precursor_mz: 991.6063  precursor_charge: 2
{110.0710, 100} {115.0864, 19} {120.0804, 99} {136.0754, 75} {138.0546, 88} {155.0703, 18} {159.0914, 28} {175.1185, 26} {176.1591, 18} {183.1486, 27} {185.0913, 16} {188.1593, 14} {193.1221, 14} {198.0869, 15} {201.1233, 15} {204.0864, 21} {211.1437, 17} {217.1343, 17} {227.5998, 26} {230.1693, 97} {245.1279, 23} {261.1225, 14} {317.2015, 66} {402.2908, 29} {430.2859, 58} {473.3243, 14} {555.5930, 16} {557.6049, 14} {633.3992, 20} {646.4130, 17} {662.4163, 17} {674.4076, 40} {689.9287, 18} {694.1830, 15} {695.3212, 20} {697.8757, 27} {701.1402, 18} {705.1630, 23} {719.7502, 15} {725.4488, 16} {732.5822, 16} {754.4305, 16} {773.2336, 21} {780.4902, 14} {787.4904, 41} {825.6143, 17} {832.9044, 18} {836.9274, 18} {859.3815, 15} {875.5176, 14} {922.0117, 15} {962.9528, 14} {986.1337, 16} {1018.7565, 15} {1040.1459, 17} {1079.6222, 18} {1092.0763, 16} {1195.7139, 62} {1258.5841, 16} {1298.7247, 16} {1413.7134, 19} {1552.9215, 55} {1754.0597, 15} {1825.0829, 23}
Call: [TMT6plex]-SLPFLPLVGSLPFLPR
Match probability: 90%
Formula: C95[13C]4H157N20[15N]O21; Calculated monoisotopic mass: 1981.1967 Da; Share of listed intensity explained: 34%; Bonds covered: 5 of 15; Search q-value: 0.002; Taxon: Mus musculus; Measured neutral mass: 1981.198 Da
Assignments:
{110.0710, 100}[unknown] {115.0864, 19}[unknown] {120.0804, 99}[immonium F] {136.0754, 75}[unknown] {138.0546, 88}[unknown] {155.0703, 18}[unknown] {159.0914, 28}[unknown] {175.1185, 26}[y1] {176.1591, 18}[unknown] {183.1486, 27}[unknown] {185.0913, 16}[unknown] {188.1593, 14}[unknown] {193.1221, 14}[unknown] {198.0869, 15}[unknown] {201.1233, 15}[unknown] {204.0864, 21}[unknown] {211.1437, 17}[unknown] {217.1343, 17}[unknown] {227.5998, 26}[unknown] {230.1693, 97}[intact tag] {245.1279, 23}[unknown] {261.1225, 14}[unknown] {317.2015, 66}[b1] {402.2908, 29}[a2] {430.2859, 58}[b2] {473.3243, 14}[unknown] {555.5930, 16}[unknown] {557.6049, 14}[unknown] {633.3992, 20}[unknown] {646.4130, 17}[a4] {662.4163, 17}[unknown] {674.4076, 40}[b4] {689.9287, 18}[unknown] {694.1830, 15}[unknown] {695.3212, 20}[unknown] {697.8757, 27}[unknown] {701.1402, 18}[unknown] {705.1630, 23}[unknown] {719.7502, 15}[unknown] {725.4488, 16}[unknown] {732.5822, 16}[unknown] {754.4305, 16}[unknown] {773.2336, 21}[unknown] {780.4902, 14}[unknown] {787.4904, 41}[b5] {825.6143, 17}[unknown] {832.9044, 18}[unknown] {836.9274, 18}[unknown] {859.3815, 15}[unknown] {875.5176, 14}[unknown] {922.0117, 15}[unknown] {962.9528, 14}[unknown] {986.1337, 16}[unknown] {1018.7565, 15}[unknown] {1040.1459, 17}[unknown] {1079.6222, 18}[unknown] {1092.0763, 16}[unknown] {1195.7139, 62}[y11] {1258.5841, 16}[unknown] {1298.7247, 16}[unknown] {1413.7134, 19}[unknown] {1552.9215, 55}[y14] {1754.0597, 15}[unknown] {1825.0829, 23}[unknown]

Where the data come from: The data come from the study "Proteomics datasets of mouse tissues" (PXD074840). Sample organism: Mus musculus. Conditions of this sample: strain: C57BL/6N; sex: male and female mixed in TMT set. Enzyme: trypsin. Acquisition details: instrument Orbitrap Exploris 240, fragmentation HCD.